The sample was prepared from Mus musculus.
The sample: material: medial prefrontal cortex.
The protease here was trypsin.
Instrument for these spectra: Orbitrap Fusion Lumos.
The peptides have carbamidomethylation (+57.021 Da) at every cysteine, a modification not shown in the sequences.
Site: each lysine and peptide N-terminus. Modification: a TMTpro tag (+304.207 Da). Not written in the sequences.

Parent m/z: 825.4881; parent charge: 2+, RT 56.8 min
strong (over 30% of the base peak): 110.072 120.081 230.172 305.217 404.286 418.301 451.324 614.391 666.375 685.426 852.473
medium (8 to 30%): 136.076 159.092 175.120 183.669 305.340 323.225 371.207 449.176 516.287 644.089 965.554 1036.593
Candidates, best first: {"VFDWIAYK": "near certain"}
Chemical formula: C69[13C]14H122N12[15N]4O18; Error: +8.6 ppm; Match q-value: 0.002; Source protein: Thyrotropin-releasing hormone-degrading ectoenzyme (Trhde, Q8K093); Protein positions: 563-570; Precursor neutral mass: 1648.962 Da; Order not shown by the fragments: F2-D3
Peaks accounted for: imm F (120.081), imm Y (136.076), imm W (159.092), cleaved tag (305.217), b1 (404.286), y1 (451.324), y2 (614.391), b3 (666.375), y3 (685.426), b4 (852.473), b5 (965.554), b6 (1036.593)